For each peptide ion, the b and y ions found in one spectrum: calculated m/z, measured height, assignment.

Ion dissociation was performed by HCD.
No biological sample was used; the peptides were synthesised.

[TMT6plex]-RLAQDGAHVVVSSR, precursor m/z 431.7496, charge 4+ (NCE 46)
175.119 30 y1
193.639 6 b1++
250.181 2 b2++
262.151 7 y2
285.700 4 b3++
349.183 18 y3
349.729 9 b4++
386.271 5 b1
407.243 100 b5++
427.746 2 y8++
435.753 82 b6++
448.251 35 y4
471.272 27 b7++
499.355 1 b2
517.293 2 b13+++
539.801 3 b8++
547.320 35 y5
570.393 7 b3
646.388 9 y6
698.451 4 b4
813.478 21 b5
854.484 4 y8
870.500 25 b6
941.537 12 b7

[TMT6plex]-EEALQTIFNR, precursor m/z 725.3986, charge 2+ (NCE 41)
175.119 54 y1
359.213 55 b1
436.230 21 y3
488.255 61 b2
549.314 15 y4
559.292 100 b3
650.362 13 y5
672.377 89 b4
800.435 85 b5
891.505 17 y7
901.483 39 b6
962.542 32 y8
1091.584 36 y9
1275.678 22 b9

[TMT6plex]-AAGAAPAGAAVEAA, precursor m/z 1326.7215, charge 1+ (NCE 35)
301.207 22 b1
372.244 22 b2
429.266 35 b3
500.303 100 b4
571.340 89 b5
668.393 5 b6
739.430 14 b7
756.389 4 y9
796.451 16 b8
867.489 24 b9
938.526 18 b10
1037.594 8 b11
1166.637 3 b12

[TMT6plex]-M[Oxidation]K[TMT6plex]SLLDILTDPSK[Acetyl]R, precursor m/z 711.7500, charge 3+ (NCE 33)
175.119 6 y1
265.158 1 y4++
367.735 1 b2++
467.793 6 b4++
524.335 5 b5++
529.309 100 y4
581.849 30 b6++
638.391 15 b7++
644.336 3 y5
694.933 16 b8++
745.384 6 y6
802.970 60 b10++
858.468 6 y7
879.022 2 y13++
971.552 10 y8
1086.579 3 y9
1199.663 2 y10